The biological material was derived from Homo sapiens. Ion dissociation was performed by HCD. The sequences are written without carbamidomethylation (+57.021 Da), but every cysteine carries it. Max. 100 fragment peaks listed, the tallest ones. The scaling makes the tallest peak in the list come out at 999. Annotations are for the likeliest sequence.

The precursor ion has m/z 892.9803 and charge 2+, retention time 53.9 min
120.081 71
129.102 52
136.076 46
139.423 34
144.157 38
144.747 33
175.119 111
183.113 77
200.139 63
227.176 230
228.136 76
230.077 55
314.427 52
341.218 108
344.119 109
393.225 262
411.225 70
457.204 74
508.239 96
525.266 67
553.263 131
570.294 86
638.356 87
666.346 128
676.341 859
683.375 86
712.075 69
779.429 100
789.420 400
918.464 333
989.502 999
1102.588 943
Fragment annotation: 175.119 [y1 +R], 393.225 [y3 +AF], 676.341 [y6 +PAD], 789.420 [y7 +L], 918.464 [y8 +E], 989.502 [y9 +A], 1102.588 [y10 +L], 227.176 [b2 +LL], 341.218 [b3 +N], 570.294 [b5 +DN], 683.375 [b6 +L], 553.263 [b5-NH3], 666.346 [b6-NH3], 779.429 [b7-NH3], 200.139 [internal LN-CO], 228.136 [internal LN], 230.077 [internal ND], 344.119 [internal NDN], 411.225 [internal AELP], 457.204 [internal LNDN], 120.081 [imm(F)]
Rank 1: LLNDNLLAELPADAFR
P(correct): 99%
PTMs: none; Calculated mass: 1783.9468 Da; Precursor mass error: -0.4 ppm; Bond coverage: 10 of 15; Protein match: Nyctalopin (NYX, Q9GZU5); Position in protein: 231-246; Taxon: Homo sapiens